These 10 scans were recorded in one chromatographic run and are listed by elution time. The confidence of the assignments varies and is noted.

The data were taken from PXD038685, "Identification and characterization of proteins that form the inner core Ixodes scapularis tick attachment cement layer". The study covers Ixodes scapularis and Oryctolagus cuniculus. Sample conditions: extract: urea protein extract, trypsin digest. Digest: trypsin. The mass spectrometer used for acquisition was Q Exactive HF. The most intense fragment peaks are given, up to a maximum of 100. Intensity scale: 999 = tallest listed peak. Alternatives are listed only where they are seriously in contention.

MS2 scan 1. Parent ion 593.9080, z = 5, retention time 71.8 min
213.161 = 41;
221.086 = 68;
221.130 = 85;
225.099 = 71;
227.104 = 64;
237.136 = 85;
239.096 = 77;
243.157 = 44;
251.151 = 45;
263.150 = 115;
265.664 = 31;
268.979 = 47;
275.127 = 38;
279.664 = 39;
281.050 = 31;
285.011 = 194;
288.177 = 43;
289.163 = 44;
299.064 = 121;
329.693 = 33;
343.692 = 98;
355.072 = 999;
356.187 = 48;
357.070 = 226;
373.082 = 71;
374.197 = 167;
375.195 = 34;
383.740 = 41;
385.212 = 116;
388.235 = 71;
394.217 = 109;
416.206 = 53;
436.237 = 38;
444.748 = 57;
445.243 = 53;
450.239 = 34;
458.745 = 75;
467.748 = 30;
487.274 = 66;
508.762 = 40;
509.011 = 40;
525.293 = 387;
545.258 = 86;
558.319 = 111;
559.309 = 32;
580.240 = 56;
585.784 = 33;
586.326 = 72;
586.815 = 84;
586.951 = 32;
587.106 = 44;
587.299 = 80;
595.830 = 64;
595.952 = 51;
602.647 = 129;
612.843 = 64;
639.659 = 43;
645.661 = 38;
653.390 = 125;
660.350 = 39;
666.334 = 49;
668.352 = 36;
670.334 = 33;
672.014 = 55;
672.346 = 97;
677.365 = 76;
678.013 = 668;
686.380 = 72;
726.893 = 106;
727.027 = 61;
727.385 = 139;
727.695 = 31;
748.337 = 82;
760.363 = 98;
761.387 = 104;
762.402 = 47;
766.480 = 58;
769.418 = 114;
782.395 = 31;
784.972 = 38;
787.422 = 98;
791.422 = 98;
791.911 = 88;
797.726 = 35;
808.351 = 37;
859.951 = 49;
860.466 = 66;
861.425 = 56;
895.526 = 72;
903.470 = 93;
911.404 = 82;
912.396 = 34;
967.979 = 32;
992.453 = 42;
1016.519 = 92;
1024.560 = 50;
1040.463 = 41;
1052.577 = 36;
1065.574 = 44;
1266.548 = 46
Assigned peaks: y2 (289.16), y3 (388.24), y4 (525.29), y4++ (263.15), y5 (653.39), y6 (766.48), y6++ (383.74), y7 (895.53), y8 (1024.56), y10++ (612.84), y11++ (677.37), y12++ (726.89), y13++ (791.42), y14++ (859.95), y15++ (903.47), y15+++ (602.65), y16++ (967.98), y16+++ (645.66), y17++ (1016.52), y17+++ (678.01), y18+++ (727.03), b2 (237.14), b3 (374.20), b5 (558.32), b5++ (279.66), b6 (686.38), b6++ (343.69), b7 (787.42), b7++ (394.22), b8++ (467.75), y11-H2O++ (668.35), b3-H2O (356.19), b7-H2O (769.42), b7-H2O++ (385.21), b8-H2O++ (458.75), internal SH (225.10), internal PE (227.10), internal HI (251.15), internal HH (275.13), internal PESHE (580.24)
Candidates: {"VHHIAQTFPESHEVESLEELKHVNR": "likely"}

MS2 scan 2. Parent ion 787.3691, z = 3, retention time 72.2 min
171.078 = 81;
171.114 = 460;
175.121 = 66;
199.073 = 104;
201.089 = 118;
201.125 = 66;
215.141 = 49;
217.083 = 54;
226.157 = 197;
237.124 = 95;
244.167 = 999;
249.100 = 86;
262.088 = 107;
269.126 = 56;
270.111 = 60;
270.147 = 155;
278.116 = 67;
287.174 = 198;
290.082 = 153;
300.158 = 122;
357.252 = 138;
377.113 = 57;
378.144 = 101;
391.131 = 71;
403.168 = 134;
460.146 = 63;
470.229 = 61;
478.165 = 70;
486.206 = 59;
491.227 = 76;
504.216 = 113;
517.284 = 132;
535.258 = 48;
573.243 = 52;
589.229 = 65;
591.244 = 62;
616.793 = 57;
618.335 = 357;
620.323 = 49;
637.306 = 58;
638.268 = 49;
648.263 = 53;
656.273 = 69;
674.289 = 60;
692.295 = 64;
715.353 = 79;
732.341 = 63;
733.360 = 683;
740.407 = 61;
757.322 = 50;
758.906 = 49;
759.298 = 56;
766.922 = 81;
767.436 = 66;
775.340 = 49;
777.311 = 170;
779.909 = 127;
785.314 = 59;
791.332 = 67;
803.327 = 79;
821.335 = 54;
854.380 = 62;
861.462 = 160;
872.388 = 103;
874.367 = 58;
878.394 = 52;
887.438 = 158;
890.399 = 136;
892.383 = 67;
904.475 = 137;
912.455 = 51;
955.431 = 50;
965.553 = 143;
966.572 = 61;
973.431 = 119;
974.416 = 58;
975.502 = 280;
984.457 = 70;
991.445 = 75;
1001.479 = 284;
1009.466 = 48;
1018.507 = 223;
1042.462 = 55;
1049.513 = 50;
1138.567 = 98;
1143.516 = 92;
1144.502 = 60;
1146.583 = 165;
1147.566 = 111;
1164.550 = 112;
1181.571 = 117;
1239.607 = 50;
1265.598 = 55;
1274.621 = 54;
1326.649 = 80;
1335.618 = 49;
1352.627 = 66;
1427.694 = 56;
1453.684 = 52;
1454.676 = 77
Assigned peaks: none
Candidates: no reliable match

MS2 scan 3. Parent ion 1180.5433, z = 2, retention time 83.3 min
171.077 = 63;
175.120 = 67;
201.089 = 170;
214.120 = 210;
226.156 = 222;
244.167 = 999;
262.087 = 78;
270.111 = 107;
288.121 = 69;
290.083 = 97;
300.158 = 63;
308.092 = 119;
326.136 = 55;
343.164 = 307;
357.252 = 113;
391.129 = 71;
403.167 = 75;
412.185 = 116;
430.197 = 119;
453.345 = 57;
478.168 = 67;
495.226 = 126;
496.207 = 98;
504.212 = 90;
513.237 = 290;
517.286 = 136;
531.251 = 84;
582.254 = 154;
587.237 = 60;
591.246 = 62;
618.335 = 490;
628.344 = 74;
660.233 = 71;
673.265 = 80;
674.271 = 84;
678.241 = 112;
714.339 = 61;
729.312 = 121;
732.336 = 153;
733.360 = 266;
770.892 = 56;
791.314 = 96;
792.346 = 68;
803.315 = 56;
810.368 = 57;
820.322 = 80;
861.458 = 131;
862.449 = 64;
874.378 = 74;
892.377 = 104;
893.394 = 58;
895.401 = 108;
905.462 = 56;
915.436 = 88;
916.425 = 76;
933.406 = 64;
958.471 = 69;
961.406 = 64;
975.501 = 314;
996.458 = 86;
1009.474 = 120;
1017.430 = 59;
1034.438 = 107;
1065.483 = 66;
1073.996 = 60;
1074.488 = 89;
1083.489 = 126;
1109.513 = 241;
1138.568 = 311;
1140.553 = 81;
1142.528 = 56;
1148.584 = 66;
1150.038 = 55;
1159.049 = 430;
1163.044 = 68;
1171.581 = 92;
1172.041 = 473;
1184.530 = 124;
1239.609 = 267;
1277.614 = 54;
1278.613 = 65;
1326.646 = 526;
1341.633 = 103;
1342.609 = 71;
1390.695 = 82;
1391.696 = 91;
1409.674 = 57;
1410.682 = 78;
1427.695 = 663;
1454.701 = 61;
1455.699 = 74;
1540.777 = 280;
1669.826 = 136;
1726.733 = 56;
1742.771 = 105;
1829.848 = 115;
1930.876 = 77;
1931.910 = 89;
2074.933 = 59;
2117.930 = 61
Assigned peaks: y2 (244.17), y3 (357.25), y4 (517.29), y5 (618.34), y6 (733.36), y7 (861.46), y8 (975.50), y9 (1138.57), y10 (1239.61), y11 (1326.65), y12 (1427.70), y13 (1540.78), y13++ (770.89), y14 (1669.83), y15 (1829.85), y15++ (915.44), y17++ (1009.47), y18++ (1074.00), y19++ (1109.51), b2 (214.12), b3 (343.16), b4 (430.20), b5 (531.25), b7 (820.32), b8 (933.41), b15 (1742.77), y2-H2O (226.16), y8-NH3 (958.47), y12-H2O (1409.67), y12-NH3 (1410.68), y18-NH3++ (1065.48), b4-H2O (412.19), b5-H2O (513.24), b6-H2O (673.27), p-NH3++ (1172.04), internal AE (201.09), internal TC(cam) (262.09), internal AES-H2O (270.11), internal AES (288.12), internal C(cam)E (290.08), internal TC(cam)E (391.13), internal C(cam)EL (403.17), internal ESTC(cam) (478.17), y18++ iso1 (1074.49)
Candidates: {"(carb)-VAESTC(cam)ELTSTYNKDTC(cam)LPK": "likely"}

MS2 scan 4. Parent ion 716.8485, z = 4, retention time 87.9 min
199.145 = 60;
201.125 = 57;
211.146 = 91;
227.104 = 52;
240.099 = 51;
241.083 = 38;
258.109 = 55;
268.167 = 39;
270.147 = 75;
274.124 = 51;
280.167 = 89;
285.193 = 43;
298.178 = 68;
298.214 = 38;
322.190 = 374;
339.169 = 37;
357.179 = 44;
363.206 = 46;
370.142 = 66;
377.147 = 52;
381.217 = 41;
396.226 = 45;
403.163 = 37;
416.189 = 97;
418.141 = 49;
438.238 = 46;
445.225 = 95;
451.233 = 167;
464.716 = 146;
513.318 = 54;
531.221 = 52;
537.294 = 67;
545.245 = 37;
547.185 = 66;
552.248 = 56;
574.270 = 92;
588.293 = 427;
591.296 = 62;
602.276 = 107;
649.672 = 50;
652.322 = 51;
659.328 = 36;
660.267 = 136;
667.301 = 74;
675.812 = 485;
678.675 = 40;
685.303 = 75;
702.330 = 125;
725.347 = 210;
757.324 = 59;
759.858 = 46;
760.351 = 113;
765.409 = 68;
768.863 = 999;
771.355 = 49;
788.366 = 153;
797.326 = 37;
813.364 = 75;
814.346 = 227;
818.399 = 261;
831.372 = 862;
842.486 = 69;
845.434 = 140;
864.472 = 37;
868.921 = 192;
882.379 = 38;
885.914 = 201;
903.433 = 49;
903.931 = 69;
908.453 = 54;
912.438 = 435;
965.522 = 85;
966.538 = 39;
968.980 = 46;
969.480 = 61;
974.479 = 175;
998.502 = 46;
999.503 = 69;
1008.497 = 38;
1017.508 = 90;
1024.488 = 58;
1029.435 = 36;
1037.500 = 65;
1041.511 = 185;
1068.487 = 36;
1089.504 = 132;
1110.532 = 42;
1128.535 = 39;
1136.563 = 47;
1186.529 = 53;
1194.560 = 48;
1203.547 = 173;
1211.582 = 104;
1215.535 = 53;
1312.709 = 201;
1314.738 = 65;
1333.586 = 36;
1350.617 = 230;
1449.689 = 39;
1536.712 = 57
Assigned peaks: y2 (322.19), y3 (451.23), y4 (588.29), y6 (845.43), y7 (974.48), y8 (1089.50), y9 (1203.55), y9++ (602.28), y10 (1350.62), y10++ (675.81), y11 (1449.69), y11++ (725.35), y12 (1536.71), y12++ (768.86), y13++ (818.40), y14++ (868.92), y15++ (912.44), y16++ (968.98), y17++ (1017.51), y17+++ (678.68), b2 (285.19), b3 (445.23), b4 (574.27), b5 (702.33), b6 (831.37), b6++ (416.19), b7++ (464.72), b8 (1041.51), b9 (1128.54), y9-NH3 (1186.53), y10-NH3 (1333.59), y10-NH3++ (667.30), y12-H2O++ (759.86), y12-NH3++ (760.35), y15-H2O++ (903.43), y15-NH3++ (903.93), y17-H2O++ (1008.50), b2-NH3 (268.17), b5-NH3 (685.30), b6-H2O (813.36), b6-NH3 (814.35), b8-NH3 (1024.49), b9-H2O (1110.53), b10-H2O (1211.58), internal LS (201.13), internal PL (211.15), internal EP (227.10), internal EQ-H2O (240.10), internal EQ (258.11), internal LC(cam) (274.12), internal PLS-H2O (280.17), internal PLS (298.18), internal FND (377.15), internal C(cam)EQ (418.14), internal C(cam)EQE (547.19), y16++ iso1 (969.48)
Candidates: {"(carb)-KLC(cam)EQEPLSTVSVFNDEEKHEFR": "very likely"}
Calculated mass: 2863.3447 Da
Cleavages seen: 19 of 22
Order not shown by the fragments: K1-L2, E18-K19, F22-R23

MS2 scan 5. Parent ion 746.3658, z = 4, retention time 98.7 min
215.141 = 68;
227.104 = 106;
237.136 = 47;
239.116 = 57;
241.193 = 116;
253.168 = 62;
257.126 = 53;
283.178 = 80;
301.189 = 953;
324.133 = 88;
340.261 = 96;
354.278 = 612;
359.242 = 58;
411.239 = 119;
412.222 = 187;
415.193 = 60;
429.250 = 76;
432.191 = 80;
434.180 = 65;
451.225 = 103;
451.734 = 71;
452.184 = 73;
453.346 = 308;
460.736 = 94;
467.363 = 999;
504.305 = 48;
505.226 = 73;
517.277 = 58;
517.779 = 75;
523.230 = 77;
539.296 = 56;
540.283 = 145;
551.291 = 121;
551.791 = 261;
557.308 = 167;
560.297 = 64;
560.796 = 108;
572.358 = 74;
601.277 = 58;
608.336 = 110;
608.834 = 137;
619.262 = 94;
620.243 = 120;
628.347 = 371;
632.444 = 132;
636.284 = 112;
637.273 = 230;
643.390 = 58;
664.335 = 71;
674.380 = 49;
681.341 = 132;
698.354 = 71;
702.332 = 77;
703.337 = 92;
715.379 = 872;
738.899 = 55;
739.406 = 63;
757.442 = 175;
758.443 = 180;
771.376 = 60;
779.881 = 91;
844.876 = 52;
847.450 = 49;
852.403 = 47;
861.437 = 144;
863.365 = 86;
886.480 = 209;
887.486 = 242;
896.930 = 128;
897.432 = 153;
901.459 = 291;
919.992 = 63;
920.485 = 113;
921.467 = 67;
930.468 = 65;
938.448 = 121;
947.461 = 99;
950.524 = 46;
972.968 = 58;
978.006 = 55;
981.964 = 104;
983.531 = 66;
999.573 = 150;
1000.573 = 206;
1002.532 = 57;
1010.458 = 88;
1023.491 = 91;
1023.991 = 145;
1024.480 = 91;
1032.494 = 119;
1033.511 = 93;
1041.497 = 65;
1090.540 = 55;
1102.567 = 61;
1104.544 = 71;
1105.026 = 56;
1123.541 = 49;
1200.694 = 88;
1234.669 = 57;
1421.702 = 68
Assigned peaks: y3 (301.19), y4 (429.25), y5 (557.31), y6 (628.35), y7 (715.38), y8 (901.46), y17++ (930.47), b3 (324.13), b5 (523.23), b6 (637.27), b8 (863.37), b8++ (432.19), b13 (1421.70), b14++ (779.88), b16++ (896.93), b17++ (947.46), b19++ (1041.50), y3-H2O (283.18), y4-H2O (411.24), y4-NH3 (412.22), y5-NH3 (540.28), y7-NH3 (698.35), y17-H2O++ (921.47), y18-H2O++ (978.01), b4-H2O (434.18), b5-H2O (505.23), b6-H2O (619.26), b6-NH3 (620.24), b14-NH3++ (771.38), b15-H2O++ (852.40), b17-H2O++ (938.45), b18-H2O++ (981.96), b19-H2O++ (1032.49), b16++ iso1 (897.43)
Candidates: {"AN(deam)HQANPEFLNLAHYATSTWSAQQPGK": "very likely"}
Calculated mass: 2981.4056 Da
Cleavages seen: 15 of 26
Order not shown by the fragments: A1-H3, Q4-A5, P7-E8, F9-L10, N11-A13, Y15-A16, S18-T19, P25-K27

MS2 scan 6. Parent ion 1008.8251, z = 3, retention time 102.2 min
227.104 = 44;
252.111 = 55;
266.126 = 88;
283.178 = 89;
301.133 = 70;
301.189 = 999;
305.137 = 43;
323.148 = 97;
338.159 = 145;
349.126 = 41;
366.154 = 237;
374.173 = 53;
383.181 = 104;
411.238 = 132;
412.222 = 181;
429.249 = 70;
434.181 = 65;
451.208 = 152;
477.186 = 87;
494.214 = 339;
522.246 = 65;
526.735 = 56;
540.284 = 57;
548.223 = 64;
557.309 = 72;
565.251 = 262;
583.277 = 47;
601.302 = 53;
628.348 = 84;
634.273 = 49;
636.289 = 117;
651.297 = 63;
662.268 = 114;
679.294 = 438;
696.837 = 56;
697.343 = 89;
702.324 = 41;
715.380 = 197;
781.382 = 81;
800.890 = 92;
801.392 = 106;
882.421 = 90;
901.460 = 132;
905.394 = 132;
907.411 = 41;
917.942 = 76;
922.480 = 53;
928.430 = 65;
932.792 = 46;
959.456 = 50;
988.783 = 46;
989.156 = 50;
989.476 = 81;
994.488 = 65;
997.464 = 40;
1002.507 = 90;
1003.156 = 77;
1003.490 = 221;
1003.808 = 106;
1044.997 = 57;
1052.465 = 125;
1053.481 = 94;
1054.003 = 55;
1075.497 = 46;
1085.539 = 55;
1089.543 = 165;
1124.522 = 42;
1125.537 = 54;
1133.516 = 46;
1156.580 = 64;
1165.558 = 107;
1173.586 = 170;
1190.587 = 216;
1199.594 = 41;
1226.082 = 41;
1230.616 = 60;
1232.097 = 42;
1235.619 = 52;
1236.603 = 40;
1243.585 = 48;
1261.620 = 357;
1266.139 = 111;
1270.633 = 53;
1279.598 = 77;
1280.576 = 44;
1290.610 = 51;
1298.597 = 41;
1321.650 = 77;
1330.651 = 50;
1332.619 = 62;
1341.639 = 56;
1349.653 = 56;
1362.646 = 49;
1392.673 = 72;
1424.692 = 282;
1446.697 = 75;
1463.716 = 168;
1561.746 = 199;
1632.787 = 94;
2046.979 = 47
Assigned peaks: y3 (301.19), y4 (429.25), y5 (557.31), y6 (628.35), y7 (715.38), y8 (901.46), y9 (1002.51), y10 (1089.54), y11 (1190.59), y12 (1261.62), y13 (1424.69), y14 (1561.75), y14++ (781.38), y15 (1632.79), y21++ (1173.59), y22++ (1230.62), y23++ (1266.14), y25+++ (932.79), b3 (366.15), b4 (494.21), b5 (565.25), b6 (679.29), b8 (905.39), b9 (1052.47), b9++ (526.74), b10 (1165.56), b10++ (583.28), b11 (1279.60), b12 (1392.67), b12++ (696.84), b13 (1463.72), b14++ (800.89), b15++ (882.42), b16++ (917.94), b23++ (1298.60), b24++ (1362.65), y3-H2O (283.18), y4-H2O (411.24), y4-NH3 (412.22), y5-NH3 (540.28), y24-NH3++ (1321.65), b3-NH3 (349.13), b4-NH3 (477.19), b5-NH3 (548.22), b6-NH3 (662.27), b13-NH3 (1446.70), b17-H2O++ (959.46), b19-NH3++ (1054.00), b22-NH3++ (1226.08), a3 (338.16), a6 (651.30), p-NH3+++ (1003.16), internal PE (227.10), internal NH (252.11), internal HQ (266.13), internal HY (301.13), internal PEF (374.17), internal NHQA (451.21), internal PEFLN (601.30), b12++ iso1 (697.34), b14++ iso1 (801.39), p-NH3+++ iso1 (1003.49)
Candidates: {"(carb)-ANHQANPEFLNLAHYATSTWSAQQPGK": "toss-up"}

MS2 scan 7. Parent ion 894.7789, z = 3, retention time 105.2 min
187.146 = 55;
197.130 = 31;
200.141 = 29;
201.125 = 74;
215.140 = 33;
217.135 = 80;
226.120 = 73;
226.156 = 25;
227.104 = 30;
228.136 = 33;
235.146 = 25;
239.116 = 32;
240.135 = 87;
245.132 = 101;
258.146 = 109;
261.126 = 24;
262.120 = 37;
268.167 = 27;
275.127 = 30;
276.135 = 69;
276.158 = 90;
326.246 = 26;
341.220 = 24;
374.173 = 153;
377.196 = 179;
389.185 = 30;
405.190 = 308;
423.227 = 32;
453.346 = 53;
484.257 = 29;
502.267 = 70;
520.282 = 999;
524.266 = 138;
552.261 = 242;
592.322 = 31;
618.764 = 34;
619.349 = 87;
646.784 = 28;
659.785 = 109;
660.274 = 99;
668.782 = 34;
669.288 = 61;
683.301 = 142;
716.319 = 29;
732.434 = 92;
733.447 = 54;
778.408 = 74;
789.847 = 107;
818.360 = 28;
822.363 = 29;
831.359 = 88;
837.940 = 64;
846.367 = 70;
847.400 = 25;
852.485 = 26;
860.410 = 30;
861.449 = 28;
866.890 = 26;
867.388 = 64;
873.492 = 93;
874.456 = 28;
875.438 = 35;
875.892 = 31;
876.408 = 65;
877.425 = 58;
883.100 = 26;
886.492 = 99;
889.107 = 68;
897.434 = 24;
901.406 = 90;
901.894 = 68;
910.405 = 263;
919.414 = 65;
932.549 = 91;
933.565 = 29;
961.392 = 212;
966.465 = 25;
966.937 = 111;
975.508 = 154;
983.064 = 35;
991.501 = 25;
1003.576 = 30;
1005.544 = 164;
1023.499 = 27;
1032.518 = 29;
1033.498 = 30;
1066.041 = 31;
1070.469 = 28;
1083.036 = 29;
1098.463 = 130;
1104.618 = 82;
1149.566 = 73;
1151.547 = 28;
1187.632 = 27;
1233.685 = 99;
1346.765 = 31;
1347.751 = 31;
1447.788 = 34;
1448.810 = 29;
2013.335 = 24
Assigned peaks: y2 (276.16), y3 (423.23), y4 (520.28), y5 (619.35), y6 (732.43), y8 (932.55), y9 (1003.58), y10 (1104.62), y11 (1233.69), y12 (1346.77), y18++ (1066.04), b4 (405.19), b5 (552.26), b7 (846.37), b8 (961.39), b9 (1098.46), b11++ (668.78), b13++ (789.85), b15++ (875.89), b16++ (919.41), y2-H2O (258.15), y4-H2O (502.27), b11-H2O++ (659.79), b11-NH3++ (660.27), b12-H2O++ (716.32), b14-H2O++ (831.36), b15-H2O++ (866.89), b15-NH3++ (867.39), b16-H2O++ (910.41), b17-H2O++ (966.94), b18-H2O++ (1023.50), a3 (240.14), a4 (377.20), a5 (524.27), p-NH3+++ (889.11), internal TI-CO (187.15), internal VP (197.13), internal SI (201.13), internal TI (215.14), internal PF-CO (217.14), internal HT (239.12), internal PF (245.13), internal HH (275.13), internal ILV (326.25), internal PFE (374.17)
Candidates: {"IN(-nh3)GHFM(ox)FDHHTIETASILVPFEK": "toss-up"}

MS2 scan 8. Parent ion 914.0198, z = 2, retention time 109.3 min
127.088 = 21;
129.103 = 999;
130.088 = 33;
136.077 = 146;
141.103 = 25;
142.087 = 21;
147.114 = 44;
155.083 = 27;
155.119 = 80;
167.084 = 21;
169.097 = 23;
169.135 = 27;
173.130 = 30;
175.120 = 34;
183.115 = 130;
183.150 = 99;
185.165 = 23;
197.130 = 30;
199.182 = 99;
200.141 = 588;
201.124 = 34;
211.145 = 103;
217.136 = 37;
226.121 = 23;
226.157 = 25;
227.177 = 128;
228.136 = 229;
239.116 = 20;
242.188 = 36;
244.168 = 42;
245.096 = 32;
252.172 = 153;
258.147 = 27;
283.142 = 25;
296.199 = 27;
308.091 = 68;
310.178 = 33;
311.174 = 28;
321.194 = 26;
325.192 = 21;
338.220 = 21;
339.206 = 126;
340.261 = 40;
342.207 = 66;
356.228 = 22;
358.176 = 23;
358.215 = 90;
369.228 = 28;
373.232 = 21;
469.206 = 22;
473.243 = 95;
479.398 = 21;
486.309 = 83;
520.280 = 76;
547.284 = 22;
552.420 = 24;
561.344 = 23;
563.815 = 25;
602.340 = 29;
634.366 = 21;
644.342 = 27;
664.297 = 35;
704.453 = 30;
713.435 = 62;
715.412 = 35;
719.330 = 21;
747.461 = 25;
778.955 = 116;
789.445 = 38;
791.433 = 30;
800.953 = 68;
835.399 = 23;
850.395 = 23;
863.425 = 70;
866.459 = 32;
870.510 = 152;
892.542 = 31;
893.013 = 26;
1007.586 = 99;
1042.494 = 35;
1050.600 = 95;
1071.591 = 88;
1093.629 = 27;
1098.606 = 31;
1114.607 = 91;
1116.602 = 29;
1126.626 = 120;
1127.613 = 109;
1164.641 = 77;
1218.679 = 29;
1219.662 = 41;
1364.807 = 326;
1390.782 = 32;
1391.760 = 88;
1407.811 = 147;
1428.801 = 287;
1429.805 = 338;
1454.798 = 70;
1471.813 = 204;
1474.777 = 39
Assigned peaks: y1 (147.11), y2 (310.18), y3 (473.24), y4 (644.34), y6 (870.51), y8 (1114.61), y11 (1471.81), b2 (228.14), b3 (356.23), b6 (713.44), y1-H2O (129.10), y1-NH3 (130.09), y8-CH4SO (1050.60), y11-CH4SO (1407.81), y11-NH3 (1454.80), b3-H2O (338.22), b3-NH3 (339.21), a2 (200.14), internal PLF (358.22), internal KPLF (486.31), internal LLK(carb)Y (561.34), Imm-Y (136.08)
Candidates: {"NLKPLFPM(ox)LLK(carb)YYK": "very likely"}
Calculated mass: 1826.0164 Da
Cleavages seen: 8 of 13
Order not shown by the fragments: N1-L2, P4-F6, P7-M8

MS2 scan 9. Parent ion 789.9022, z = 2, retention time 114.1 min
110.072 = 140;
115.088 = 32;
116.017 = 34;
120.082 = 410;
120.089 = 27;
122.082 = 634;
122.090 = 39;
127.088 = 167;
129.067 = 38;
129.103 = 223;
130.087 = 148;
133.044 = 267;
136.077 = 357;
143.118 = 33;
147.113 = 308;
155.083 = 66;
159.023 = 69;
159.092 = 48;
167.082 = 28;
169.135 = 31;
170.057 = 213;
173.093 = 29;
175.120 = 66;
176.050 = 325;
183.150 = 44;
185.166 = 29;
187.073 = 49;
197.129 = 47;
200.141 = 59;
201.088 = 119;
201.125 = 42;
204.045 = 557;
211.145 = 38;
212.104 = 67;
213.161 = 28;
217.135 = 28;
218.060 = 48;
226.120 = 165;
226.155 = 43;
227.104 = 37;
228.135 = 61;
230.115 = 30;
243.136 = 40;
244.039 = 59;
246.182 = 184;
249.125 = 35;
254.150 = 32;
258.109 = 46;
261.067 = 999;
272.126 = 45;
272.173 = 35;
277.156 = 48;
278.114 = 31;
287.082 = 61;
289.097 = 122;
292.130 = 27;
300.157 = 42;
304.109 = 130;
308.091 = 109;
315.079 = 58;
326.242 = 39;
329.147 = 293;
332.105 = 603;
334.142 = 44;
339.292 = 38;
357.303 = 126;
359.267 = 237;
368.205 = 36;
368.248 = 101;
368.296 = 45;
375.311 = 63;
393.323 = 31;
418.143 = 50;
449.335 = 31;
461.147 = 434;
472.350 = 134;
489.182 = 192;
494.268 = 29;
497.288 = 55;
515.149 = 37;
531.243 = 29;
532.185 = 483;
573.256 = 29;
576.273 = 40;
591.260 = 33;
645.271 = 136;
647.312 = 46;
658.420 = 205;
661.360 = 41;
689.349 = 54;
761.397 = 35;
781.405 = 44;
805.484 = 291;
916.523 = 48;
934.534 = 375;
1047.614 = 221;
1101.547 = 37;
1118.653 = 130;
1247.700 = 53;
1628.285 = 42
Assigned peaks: y1 (147.11), y2 (246.18), y3 (359.27), y4 (472.35), y6 (658.42), y7 (805.48), y8 (934.53), y9 (1047.61), y10 (1118.65), y11 (1247.70), b1 (204.05), b2 (261.07), b3 (332.11), b4 (461.15), b5 (532.19), b6 (645.27), y1-H2O (129.10), y1-NH3 (130.09), y8-H2O (916.52), a1 (176.05), a3 (304.11), internal GA (129.07), internal AE-CO (173.09), internal LV-CO (185.17), internal GE (187.07), internal AE (201.09), internal LV (213.16), internal IE (243.14), internal GAE (258.11), internal AEA (272.13), internal GEI (300.16), internal GAEA (329.15), internal EFG (334.14), Imm-F (120.08), Imm-C(cam) (133.04)
Candidates: {"(carb)-C(cam)GAEAIEFGEILVK": "very likely"}
Calculated mass: 1577.7759 Da
Cleavages seen: 12 of 13
Order not shown by the fragments: G9-E10

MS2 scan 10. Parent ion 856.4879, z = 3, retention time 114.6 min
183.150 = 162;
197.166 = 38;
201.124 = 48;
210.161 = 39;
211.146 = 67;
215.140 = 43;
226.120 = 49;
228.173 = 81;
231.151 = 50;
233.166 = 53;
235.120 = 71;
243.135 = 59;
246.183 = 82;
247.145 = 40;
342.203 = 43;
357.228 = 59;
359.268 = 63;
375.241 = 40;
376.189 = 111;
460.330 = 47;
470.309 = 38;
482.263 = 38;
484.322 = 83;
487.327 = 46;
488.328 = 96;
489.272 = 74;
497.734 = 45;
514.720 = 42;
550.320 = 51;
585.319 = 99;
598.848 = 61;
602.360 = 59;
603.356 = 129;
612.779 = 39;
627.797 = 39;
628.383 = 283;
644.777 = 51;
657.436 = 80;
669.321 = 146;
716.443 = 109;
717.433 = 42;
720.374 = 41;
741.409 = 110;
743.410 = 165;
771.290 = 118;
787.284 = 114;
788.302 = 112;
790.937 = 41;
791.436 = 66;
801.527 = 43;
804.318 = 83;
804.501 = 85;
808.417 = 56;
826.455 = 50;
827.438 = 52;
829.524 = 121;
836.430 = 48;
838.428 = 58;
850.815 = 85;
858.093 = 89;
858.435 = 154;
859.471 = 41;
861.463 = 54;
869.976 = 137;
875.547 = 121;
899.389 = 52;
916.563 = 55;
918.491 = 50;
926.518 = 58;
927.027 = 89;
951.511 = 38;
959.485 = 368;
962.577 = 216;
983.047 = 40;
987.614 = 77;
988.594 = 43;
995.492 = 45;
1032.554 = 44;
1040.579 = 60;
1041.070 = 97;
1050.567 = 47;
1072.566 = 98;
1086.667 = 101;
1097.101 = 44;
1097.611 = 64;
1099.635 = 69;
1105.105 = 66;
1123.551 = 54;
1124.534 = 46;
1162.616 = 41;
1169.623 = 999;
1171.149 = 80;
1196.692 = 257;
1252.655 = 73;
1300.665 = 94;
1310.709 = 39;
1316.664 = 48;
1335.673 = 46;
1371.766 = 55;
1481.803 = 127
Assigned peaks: y2 (246.18), y3 (359.27), y4 (487.33), y6 (657.44), y7 (804.50), y8 (875.55), y10 (1099.64), y10++ (550.32), y11 (1196.69), y11++ (598.85), y14 (1481.80), y14++ (741.41), y15++ (790.94), y16++ (826.46), y17++ (869.98), y18++ (926.52), y19++ (983.05), y20++ (1040.58), y21++ (1097.10), b2 (228.17), b3 (375.24), b4 (488.33), b5 (603.36), b6 (716.44), b7 (829.52), b8 (916.56), b10 (1086.67), b13 (1371.77), b20++ (1041.07), b21++ (1105.11), y17-NH3++ (861.46), b2-H2O (210.16), b2-NH3 (211.15), b3-H2O (357.23), b4-H2O (470.31), b20-NH3++ (1032.55), a4 (460.33), a7 (801.53), p-NH3+++ (850.82), internal LDL (342.20), internal FLD (376.19), internal FLDL (489.27), y15++ iso1 (791.44), y18++ iso1 (927.03), y21++ iso1 (1097.61)
Candidates: {"KVFLDLLSAVGNNPH(ox)AAFGLQLVK": "long shot"}